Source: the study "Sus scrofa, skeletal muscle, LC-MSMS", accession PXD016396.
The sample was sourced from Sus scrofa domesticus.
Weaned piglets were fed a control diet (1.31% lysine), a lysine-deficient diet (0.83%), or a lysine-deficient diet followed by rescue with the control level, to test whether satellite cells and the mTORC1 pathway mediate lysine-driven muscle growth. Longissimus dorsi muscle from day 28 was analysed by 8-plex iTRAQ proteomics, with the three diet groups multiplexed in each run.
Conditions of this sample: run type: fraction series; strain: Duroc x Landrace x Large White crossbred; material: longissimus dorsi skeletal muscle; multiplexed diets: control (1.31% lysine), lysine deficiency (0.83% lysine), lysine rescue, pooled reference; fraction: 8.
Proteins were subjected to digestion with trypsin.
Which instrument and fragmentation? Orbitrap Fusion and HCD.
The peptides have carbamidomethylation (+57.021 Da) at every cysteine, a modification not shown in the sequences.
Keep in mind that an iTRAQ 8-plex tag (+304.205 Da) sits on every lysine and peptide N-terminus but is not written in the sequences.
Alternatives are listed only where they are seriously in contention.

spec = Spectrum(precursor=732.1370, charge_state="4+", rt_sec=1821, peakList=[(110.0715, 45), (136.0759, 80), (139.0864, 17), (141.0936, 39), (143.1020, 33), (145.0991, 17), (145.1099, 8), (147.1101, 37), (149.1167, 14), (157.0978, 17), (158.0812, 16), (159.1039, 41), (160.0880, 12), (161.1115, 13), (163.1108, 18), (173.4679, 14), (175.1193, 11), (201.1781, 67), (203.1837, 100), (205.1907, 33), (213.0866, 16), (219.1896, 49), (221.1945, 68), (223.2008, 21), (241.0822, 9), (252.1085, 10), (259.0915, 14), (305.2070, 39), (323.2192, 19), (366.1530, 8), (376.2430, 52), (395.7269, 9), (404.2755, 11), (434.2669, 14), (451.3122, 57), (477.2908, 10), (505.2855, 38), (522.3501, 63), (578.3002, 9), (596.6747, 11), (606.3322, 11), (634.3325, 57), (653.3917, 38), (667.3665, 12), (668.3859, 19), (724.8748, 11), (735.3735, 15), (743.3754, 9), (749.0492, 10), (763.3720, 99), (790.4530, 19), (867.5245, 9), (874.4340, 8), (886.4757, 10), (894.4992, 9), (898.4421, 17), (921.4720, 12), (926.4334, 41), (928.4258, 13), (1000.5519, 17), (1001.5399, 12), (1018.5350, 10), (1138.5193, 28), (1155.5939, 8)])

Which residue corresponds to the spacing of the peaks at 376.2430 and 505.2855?
Gap of 129.0425 observed, consistent with residue mass 129.0426 for glutamate (E).

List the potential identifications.
AEEEYPDLSKHNNHMAK
Probability correct: 0.99

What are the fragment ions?
y1 = 451.3122; y2 = 522.3501; y3 = 653.3917; y4 = 790.4530; y4(2+) = 395.7269; y6 = 1018.5350; y7 = 1155.5939; y7(2+) = 578.3002; y10(2+) = 894.4992; y10(3+) = 596.6747; y12(2+) = 1000.5519; y12(3+) = 667.3665; b1 = 376.2430; b2 = 505.2855; b3 = 634.3325; b4 = 763.3720; b5 = 926.4334; b7 = 1138.5193; a2 = 477.2908; a3 = 606.3322; a4 = 735.3735; a5 = 898.4421; int. PD = 213.0866; int. EE-H2O = 241.0822; int. HN = 252.1085; int. EE = 259.0915; int. HNN = 366.1530; immonium H = 110.0715; immonium Y = 136.0759

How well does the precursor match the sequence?
Error -1.0 ppm vs. calculated m/z 732.1377.

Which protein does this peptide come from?
Creatine kinase M-type (CKM, Q5XLD3), residues 16 to 32.

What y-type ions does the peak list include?
y1, y2, y3, y4, y6, y7, y10 and y12.

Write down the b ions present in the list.
b1, b2, b3, b4, b5 and b7.